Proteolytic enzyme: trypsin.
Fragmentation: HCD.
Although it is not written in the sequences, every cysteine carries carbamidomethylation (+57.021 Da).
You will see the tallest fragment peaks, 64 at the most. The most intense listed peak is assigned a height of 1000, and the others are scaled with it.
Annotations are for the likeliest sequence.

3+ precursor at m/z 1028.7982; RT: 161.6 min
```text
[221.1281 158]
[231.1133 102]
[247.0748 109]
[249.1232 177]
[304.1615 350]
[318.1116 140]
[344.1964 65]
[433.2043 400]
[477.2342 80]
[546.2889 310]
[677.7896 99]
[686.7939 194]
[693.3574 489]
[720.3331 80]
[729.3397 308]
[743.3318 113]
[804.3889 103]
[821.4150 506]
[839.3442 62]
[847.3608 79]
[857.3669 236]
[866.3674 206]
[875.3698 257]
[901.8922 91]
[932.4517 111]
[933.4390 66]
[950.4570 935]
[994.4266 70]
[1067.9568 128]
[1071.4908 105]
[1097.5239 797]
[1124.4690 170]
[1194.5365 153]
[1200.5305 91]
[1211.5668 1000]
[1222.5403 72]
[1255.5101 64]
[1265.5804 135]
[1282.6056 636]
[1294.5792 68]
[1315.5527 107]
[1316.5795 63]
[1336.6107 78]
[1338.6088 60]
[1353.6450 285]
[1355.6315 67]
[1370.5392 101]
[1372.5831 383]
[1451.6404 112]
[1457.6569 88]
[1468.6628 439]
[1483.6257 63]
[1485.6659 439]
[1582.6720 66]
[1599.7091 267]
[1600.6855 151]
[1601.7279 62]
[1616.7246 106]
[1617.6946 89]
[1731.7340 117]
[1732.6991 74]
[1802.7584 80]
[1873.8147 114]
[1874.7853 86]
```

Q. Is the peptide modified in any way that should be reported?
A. Yes, it is modified: deamidation on Q24.

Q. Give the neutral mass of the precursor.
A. With 1.00728 as the proton mass, (m/z − 1.00728) × 3 = 3083.373 Da.

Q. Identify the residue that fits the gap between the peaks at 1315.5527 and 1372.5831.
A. The interval measures 57.0304 and matches glycine (G), residue mass 57.0215.

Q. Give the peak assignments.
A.
| m/z | ion |
|---|---|
| 304.1615 | y2 +ER |
| 433.2043 | y3 +Q[Deamidated] |
| 546.2889 | y4 +L |
| 693.3574 | y5 +F |
| 821.4150 | y6 +Q |
| 950.4570 | y7 +E |
| 1097.5239 | y8 +F |
| 1211.5668 | y9 +N |
| 1282.6056 | y10 +A |
| 1353.6450 | y11 +A |
| 1468.6628 | y12 +D |
| 1599.7091 | y13 +M |
| 249.1232 | b2 +FT |
| 477.2342 | b4 +LD |
| 875.3698 | b7 +CTH |
| 1071.4908 | b9 +PV |
| 1200.5305 | b10 +E |
| 1315.5527 | b11 +D |
| 1372.5831 | b12 +G |
| 686.7939 | b12^2 |
| 1485.6659 | b13 +I |
| 743.3318 | b13^2 |
| 1731.7340 | b15 +MD |
| 866.3674 | b15^2 |
| 1802.7584 | b16 +A |
| 901.8922 | b16^2 |
| 1873.8147 | b17 +A |
| 994.4266 | b18^2 +N |
| 1067.9568 | b19^2 +F |
| 804.3889 | y6-NH3 |
| 932.4517 | y7-H2O |
| 933.4390 | y7-NH3 |
| 1194.5365 | y9-NH3 |
| 1265.5804 | y10-NH3 |
| 1336.6107 | y11-NH3 |
| 1451.6404 | y12-NH3 |
| 1582.6720 | y13-NH3 |
| 231.1133 | b2-H2O |
| 344.1964 | b3-H2O |
| 857.3669 | b7-H2O |
| 677.7896 | b12-H2O^2 |
| 221.1281 | a2 |
| 247.0748 | int. MD |
| 318.1116 | int. MDA |

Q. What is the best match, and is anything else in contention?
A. FTLDCTHPVEDGIMDAANFEQFLQ[Deamidated]ER
Confidence: very strong